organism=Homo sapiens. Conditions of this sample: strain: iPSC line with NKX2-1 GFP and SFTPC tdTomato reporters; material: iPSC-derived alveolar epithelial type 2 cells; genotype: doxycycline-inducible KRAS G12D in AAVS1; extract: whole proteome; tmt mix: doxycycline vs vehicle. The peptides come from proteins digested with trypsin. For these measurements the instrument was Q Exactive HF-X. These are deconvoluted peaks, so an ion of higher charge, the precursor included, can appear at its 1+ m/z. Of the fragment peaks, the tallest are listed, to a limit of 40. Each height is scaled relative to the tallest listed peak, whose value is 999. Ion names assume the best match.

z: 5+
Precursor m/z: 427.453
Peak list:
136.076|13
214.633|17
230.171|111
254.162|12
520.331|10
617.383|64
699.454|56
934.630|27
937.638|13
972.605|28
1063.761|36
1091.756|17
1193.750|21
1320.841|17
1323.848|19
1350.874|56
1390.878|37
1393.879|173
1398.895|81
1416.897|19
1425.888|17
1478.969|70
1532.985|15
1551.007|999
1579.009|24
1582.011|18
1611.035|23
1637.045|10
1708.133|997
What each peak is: intact tag 230.171; y8-H2O 1398.895; y6 972.605; y8 1416.897; immonium Y 136.076; b2 254.162
Putative peptide: RPWNYSK(tmt)PK(tmt)ETLR (0.70) / another sequence or form (0.30)